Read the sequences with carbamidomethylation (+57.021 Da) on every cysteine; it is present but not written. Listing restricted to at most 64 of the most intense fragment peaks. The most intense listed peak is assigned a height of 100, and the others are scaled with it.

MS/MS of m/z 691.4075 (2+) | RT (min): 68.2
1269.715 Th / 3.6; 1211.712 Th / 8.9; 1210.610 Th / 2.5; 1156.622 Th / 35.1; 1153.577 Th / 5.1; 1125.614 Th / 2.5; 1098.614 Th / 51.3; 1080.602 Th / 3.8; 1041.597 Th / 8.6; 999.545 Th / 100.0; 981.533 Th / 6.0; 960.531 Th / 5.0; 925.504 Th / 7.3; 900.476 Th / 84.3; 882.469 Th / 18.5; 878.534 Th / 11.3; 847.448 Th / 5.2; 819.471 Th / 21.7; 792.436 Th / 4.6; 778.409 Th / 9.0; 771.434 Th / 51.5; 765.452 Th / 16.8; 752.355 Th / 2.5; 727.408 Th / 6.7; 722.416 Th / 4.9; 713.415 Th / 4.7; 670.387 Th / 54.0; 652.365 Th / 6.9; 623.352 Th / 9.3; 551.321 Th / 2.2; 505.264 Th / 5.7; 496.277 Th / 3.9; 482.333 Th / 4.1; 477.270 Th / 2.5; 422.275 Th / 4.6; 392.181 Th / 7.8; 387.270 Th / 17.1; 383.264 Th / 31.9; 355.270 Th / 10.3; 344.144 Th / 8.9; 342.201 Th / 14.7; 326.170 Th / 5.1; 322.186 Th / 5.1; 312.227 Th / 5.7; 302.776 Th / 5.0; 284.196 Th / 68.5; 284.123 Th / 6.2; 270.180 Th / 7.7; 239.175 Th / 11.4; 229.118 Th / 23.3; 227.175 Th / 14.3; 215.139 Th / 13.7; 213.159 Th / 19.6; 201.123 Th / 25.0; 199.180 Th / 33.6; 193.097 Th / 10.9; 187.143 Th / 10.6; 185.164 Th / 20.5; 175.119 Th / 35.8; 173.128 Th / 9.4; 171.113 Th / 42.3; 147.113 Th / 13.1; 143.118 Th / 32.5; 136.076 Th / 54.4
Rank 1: AVIVVETPADIVR [0.99]
Modified residues: none; Formula: C62H108N16O19; Monoisotopic mass: 1380.7977 Da; Precursor mass error: +2.0 ppm; Bond coverage: 8 of 12; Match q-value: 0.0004; Order not fixed by the main ion series: A1-V2, P8-D10, I11-V12
Matched peaks:
999.545	y9
900.476	y8
284.196	b3
670.387	y6
771.434	y7
1098.614	y10
171.113	b2
175.119	y1
143.118	a2
383.264	b4
201.123	int. VE-CO
229.118	int. VE
185.164	int. VI-CO
213.159	int. VI
882.469	y8-H2O
387.270	y3
355.270	a4
284.123	int. PAD
981.533	y9-H2O
312.227	int. VIV
482.333	b5
496.277	int. PADIV
1080.602	y10-H2O

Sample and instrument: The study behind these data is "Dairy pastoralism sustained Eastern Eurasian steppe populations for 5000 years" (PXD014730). Experimental condition: organism: Homo sapiens (ancient); material: dental calculus; extract: demineralized, SP3 protein extraction. Enzyme: trypsin. Tandem mass spectra were obtained on Q Exactive.